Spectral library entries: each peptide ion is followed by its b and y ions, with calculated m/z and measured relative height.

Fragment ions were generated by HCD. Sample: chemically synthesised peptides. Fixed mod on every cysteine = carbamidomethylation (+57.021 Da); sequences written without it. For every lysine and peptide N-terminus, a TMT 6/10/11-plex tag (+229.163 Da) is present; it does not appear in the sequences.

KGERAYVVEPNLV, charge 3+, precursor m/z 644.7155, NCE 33
118.086,3 (y1)
231.170,12 (y2)
442.266,8 (y4)
465.300,2 (b4^2+)
500.819,1 (b5^2+)
582.351,5 (b6^2+)
631.885,16 (b7^2+)
681.419,23 (b8^2+)
745.940,100 (b9^2+)
794.467,4 (b10^2+)
851.488,72 (b11^2+)
908.030,3 (b12^2+)

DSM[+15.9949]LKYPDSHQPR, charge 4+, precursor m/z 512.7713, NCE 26
175.119,4 (y1)
269.148,15 (y4^2+)
272.172,16 (y2)
312.664,100 (y5^2+)
345.197,3 (b1)
400.230,26 (y3)
418.704,19 (y7^2+)
432.229,3 (b2)
500.236,3 (y8^2+)
525.307,51 (b5^2+)
537.289,10 (y4)
550.285,3 (b10^3+)
579.265,19 (b3)
592.971,4 (b11^3+)
606.839,28 (b6^2+)
624.321,14 (y5)
625.322,7 (b12^3+)
678.865,4 (y9^2+)
692.349,1 (b4)
712.878,60 (b8^2+)
735.407,1 (y10^2+)
739.348,9 (y6)
756.394,7 (b9^2+)
824.924,1 (b10^2+)
836.401,36 (y7)
999.464,4 (y8)

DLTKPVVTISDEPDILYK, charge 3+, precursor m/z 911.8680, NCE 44
345.197,100 (b1)
376.276,81 (y1)
458.281,44 (b2)
458.797,71 (b4^2+)
507.323,22 (b5^2+)
539.339,85 (y2)
556.858,81 (b6^2+)
559.329,41 (b3)
606.392,50 (b7^2+)
652.423,49 (y3)
656.916,30 (b8^2+)
713.458,7 (b9^2+)
756.974,2 (b10^2+)
765.507,31 (y4)
814.487,16 (b11^2+)
879.008,3 (b12^2+)
880.534,10 (y5)
916.587,25 (b4)
977.587,21 (y6)
1013.640,6 (b5)
1106.630,4 (y7)
1112.708,11 (b6)
1211.776,6 (b7)
1308.688,4 (y9)
1312.824,3 (b8)

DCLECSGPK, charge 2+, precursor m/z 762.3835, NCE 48
345.197,100 (b1)
376.276,26 (y1)
473.328,42 (y2)
505.228,92 (b2)
530.350,27 (y3)
617.382,12 (y4)
618.312,30 (b3)
747.354,37 (b4)
777.413,10 (y5)
906.455,3 (y6)
907.385,12 (b5)
994.417,4 (b6)